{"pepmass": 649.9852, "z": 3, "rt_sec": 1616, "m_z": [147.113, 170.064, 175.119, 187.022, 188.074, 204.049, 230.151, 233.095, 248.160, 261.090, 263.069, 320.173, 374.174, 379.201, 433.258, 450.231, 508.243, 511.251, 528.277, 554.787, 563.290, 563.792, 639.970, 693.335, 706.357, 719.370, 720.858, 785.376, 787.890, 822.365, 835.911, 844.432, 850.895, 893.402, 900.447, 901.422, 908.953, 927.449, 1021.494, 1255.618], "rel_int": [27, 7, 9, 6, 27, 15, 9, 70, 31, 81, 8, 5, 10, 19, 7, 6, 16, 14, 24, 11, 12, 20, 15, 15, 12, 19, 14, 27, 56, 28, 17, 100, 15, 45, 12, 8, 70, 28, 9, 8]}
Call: MEIYRPHKANAEEMTK 99%
Elemental formula: C83H134N24O26S2 | Explained intensity: 88% | Bonds covered: 12 of 15 | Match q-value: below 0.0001 | From protein: Histone deacetylase 1 (Hdac1, O09106) | Location: 51-66 | Precursor neutral mass: 1946.934 Da
Peak labels:
147.113,y_1
248.160,y_2
379.201,y_3
508.243,y_4
822.365,y_7
893.402,y_8
1021.494,y_9
511.251,y_9++
1255.618,y_11
706.357,y_12++
787.890,y_13++
844.432,y_14++
563.290,y_14+++
908.953,y_15++
261.090,b_2
374.174,b_3
693.335,b_5
927.449,b_7
528.277,b_8++
563.792,b_9++
720.858,b_12++
785.376,b_13++
850.895,b_14++
901.422,b_15++
230.151,y_2-H2O
835.911,y_14-NH3++
900.447,y_15-NH3++
554.787,b_9-H2O++
233.095,a_2
320.173,internal YR
433.258,internal IYR

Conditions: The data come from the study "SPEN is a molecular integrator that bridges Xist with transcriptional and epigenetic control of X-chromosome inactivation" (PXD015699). Source organism: Mus musculus. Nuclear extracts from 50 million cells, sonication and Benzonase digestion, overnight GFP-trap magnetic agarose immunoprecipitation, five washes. Sample conditions: material: nuclear extract; extract: GFP-trap immunoprecipitate. The proteins underwent trypsin digestion. Instrument: Q Exactive HF-X (fragmentation by HCD).